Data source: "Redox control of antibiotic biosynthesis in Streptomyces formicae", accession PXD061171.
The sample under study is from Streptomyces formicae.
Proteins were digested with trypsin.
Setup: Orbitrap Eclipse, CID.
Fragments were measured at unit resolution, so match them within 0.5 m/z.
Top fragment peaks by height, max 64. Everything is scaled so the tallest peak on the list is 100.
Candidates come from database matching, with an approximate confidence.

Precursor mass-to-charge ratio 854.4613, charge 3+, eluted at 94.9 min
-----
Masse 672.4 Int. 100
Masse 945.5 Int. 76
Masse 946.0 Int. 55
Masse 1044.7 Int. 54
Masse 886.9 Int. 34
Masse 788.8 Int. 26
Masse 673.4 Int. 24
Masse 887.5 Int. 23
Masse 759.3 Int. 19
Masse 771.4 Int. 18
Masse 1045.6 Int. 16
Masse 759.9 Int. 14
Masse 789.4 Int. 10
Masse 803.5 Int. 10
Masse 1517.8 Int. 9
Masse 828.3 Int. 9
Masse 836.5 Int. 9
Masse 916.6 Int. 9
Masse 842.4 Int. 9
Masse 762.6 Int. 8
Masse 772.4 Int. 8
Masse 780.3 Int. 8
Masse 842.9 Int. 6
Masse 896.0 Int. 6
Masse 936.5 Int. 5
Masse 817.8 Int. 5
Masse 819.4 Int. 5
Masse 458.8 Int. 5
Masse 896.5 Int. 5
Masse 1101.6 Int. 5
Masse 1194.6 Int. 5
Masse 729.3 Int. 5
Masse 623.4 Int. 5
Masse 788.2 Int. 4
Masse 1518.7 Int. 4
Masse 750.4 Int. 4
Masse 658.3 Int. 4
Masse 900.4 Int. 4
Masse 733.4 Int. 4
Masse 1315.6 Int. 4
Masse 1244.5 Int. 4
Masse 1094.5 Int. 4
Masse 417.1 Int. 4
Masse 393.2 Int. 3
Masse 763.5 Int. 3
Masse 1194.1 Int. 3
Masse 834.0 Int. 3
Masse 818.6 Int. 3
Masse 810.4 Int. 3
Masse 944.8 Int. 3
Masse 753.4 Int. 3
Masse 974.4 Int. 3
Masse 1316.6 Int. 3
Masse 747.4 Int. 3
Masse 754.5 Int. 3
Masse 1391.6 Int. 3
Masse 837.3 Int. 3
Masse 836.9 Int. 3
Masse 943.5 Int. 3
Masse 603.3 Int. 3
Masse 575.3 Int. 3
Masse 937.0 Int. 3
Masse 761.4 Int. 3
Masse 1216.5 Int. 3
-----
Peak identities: 575.3 is y4, 603.3 is b3, 672.4 is y5, 753.4 is y6-18, 759.3 is y14^2 or b12^2, 771.4 is y6, 772.4 is y6 isotope, 803.5 is b5, 842.4 is y7, 886.9 is b15-18^2, 896.0 is b15^2, 916.6 is b6, 943.5 is y8, 945.5 is b16^2, 1044.7 is b7, 1045.6 is b7 isotope, 1101.6 is y10, 1216.5 is y11, 1517.8 is y14, 1518.7 is y14 isotope
Likeliest peptide: [TMTpro]-NALTVLQPGFDGTTAVPDWVR
Assignment confidence: 99%
Mods: a TMTpro tag on the N-terminus
Elemental formula: C110[13C]7H182N28[15N]2O34
Error: +0.4 ppm
Matched intensity: 55%
Cleavages seen: 11 of 20
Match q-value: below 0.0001
Organism: Streptomyces formicae
Measured neutral mass: 2560.362 Da
Residues whose order the peaks leave open: N1-L3, T4-V5, P8-F10, G12-T13, D18-R21